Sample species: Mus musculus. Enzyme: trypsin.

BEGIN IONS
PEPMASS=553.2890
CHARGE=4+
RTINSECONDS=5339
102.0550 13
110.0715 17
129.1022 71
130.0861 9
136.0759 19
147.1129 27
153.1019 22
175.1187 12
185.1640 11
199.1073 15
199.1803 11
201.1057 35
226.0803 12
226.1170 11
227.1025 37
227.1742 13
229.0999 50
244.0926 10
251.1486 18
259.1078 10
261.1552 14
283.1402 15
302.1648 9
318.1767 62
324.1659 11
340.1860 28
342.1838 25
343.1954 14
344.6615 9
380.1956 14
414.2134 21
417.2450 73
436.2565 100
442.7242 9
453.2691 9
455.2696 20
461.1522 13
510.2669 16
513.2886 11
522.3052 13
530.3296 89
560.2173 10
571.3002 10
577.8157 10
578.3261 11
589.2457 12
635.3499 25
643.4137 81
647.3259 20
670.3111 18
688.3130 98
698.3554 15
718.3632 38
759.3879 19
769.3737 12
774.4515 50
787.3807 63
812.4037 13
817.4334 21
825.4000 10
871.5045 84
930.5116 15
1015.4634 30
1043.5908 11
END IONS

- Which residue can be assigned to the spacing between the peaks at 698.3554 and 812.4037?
  The distance between the peaks is 114.0483, which fits the residue mass of asparagine (N), 114.0429.

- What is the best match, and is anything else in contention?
  1) IHYVGQNEPELLVAHAYTR - 0.99

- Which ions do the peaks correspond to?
  102.0550  imm(E)
110.0715  imm(H)
136.0759  imm(Y)
175.1187  y1
251.1486  b2
324.1659  y5^2
414.2134  b3
510.2669  y4
522.3052  y9^2
577.8157  y10-H2O^2
635.3499  y11^2
647.3259  y5
698.3554  b6
718.3632  y6
812.4037  b7
817.4334  y7
930.5116  y8
1043.5908  y9
Probable co-eluting peptide: VKDTEDVPMILVGNK, charge 3, m/z 553.30; its peaks: y1 147.1129, y2 261.1552, y3 318.1767, b3 343.1954, y4 417.2450, y5 530.3296, y6 643.4137, b6 688.3130, y7 774.4515, b7 787.3807, y8 871.5045